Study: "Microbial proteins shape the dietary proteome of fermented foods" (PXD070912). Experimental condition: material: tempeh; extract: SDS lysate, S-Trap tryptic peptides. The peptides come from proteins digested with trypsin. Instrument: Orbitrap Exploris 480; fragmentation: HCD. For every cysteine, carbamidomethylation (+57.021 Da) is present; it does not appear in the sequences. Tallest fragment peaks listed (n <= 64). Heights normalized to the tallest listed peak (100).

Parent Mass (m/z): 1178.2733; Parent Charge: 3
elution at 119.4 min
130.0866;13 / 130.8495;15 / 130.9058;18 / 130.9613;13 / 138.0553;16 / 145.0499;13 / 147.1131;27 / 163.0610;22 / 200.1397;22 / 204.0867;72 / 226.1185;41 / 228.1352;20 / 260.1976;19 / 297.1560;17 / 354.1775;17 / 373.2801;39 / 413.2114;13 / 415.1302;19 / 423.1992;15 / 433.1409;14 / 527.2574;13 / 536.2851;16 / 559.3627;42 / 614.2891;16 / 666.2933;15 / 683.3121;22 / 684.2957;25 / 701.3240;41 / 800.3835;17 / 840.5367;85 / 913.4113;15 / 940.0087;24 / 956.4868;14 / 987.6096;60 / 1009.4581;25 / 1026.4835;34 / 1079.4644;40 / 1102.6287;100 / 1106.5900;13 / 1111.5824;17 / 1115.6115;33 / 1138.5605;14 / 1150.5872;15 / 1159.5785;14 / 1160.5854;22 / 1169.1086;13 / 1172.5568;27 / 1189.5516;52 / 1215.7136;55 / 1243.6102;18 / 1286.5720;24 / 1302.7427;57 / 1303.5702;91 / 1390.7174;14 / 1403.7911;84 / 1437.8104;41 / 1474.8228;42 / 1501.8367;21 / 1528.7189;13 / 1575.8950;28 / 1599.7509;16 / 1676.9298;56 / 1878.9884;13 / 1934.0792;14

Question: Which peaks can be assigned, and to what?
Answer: y1-NH3 = 130.0866; y1 = 147.1131; a2 = 200.1397; PQ internal = 226.1185; b2 = 228.1352; y2 = 260.1976; PQA internal = 297.1560; PQAG internal = 354.1775; y3 = 373.2801; b4 = 413.2114; b5 = 527.2574; y4 = 559.3627; b6 = 614.2891; b7-H2O = 683.3121; b7-NH3 = 684.2957; b7 = 701.3240; y7 = 840.5367; b9 = 913.4113; y8 = 987.6096; b10-NH3 = 1009.4581; b10 = 1026.4835; y9 = 1102.6287; y21-H2O^2 = 1106.5900; y21^2 = 1115.6115; b11 = 1189.5516; y10 = 1215.7136; b12-NH3 = 1286.5720; y11 = 1302.7427; b12 = 1303.5702; y12 = 1403.7911; y13 = 1474.8228; b14 = 1528.7189; y14 = 1575.8950; b15 = 1599.7509; y15 = 1676.9298; y18 = 1934.0792

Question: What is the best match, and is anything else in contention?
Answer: NIGQNSSPDIYNPQAGSITTATSLDFPALWLLK 0.99

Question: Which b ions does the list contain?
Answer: b2, b4, b5, b6, b7, b9, b10, b11, b12, b14 and b15.

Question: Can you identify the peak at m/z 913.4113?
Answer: The peak at m/z 913.4113 is b9: the first 9 residues (NIGQNSSPD), charge 1+.

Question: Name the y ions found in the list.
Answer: y1, y2, y3, y4, y7, y8, y9, y10, y11, y12, y13, y14, y15, y18 and y21.